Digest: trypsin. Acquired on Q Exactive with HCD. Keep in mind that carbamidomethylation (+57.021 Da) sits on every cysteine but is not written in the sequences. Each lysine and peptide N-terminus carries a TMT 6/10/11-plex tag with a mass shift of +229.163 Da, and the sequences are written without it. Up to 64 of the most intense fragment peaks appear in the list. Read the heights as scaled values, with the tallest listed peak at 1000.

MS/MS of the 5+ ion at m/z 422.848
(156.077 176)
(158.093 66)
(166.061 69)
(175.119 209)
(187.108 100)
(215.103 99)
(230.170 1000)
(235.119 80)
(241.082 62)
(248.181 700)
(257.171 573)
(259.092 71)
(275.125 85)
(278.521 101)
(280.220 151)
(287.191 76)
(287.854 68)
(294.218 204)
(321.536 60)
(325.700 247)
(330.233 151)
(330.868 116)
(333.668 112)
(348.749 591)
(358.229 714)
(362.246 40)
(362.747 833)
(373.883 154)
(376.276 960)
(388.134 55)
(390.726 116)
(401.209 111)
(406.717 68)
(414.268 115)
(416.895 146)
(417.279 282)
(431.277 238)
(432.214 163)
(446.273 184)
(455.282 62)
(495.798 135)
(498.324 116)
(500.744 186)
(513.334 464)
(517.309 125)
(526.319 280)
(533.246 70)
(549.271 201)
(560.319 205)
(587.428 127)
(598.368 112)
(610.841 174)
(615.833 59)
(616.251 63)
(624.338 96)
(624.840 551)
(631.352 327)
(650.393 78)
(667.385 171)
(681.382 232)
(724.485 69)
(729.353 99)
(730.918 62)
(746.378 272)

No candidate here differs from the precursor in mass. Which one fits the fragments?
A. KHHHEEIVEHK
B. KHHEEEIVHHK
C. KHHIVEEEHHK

(B)
Count of matched b and y ions: 9 for A, 19 for B and 12 for C.

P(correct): 99%
Fragment annotation:
| m/z | ion |
|---|---|
| 230.170 | intact tag |
| 241.082 | internal EE-H2O |
| 257.171 | y2++ |
| 259.092 | internal EE |
| 275.125 | internal HH |
| 287.854 | b3+++ |
| 294.218 | b1++ |
| 325.700 | y3++ |
| 330.868 | b4+++ |
| 362.747 | b2++ |
| 373.883 | b5+++ |
| 376.276 | y1+ |
| 388.134 | internal EEE |
| 416.895 | b6+++ |
| 431.277 | b3++ |
| 495.798 | b4++ |
| 513.334 | y2+ |
| 560.319 | b5++ |
| 587.428 | b1+ |
| 615.833 | b6-H2O++ |
| 624.840 | b6++ |
| 650.393 | y3+ |
| 681.382 | b7++ |
| 724.485 | b2+ |
| 730.918 | b8++ |